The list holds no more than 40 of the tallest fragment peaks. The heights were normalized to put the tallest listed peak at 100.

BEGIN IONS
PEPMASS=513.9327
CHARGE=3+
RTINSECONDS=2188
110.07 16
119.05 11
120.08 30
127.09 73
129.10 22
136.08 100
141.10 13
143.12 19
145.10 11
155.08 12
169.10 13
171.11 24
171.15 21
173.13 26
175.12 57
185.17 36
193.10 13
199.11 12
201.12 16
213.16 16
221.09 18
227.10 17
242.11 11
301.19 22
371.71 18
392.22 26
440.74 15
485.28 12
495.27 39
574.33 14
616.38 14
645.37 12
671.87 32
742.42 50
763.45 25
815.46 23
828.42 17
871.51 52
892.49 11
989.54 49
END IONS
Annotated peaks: y1 +R 175.12, y5 616.38, y6 +F 763.45, y7 +E 892.49, y8 +P 989.54, y8^2+ 495.27, b2 +YG 221.09, a2 193.10, imm(F) 120.08, imm(Y) 136.08
Assignment: YGSATAPEFAELKR, probability 90%
Formula: C69H106N18O22 | Bond coverage: 6 of 13 | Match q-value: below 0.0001 | Precursor neutral mass: 1538.776 Da | Order taken from the database: Y1-G2, S3-A6, A10-K13

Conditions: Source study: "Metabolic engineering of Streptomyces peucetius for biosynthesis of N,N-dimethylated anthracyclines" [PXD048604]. The biological source of the sample is Streptomyces peucetius subsp. caesius. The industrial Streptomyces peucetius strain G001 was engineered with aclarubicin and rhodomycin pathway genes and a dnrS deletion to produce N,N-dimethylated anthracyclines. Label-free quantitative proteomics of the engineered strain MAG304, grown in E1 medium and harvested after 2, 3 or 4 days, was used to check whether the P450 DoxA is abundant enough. The sample was digested using trypsin. Recorded with HCD fragmentation (instrument: Q Exactive HF).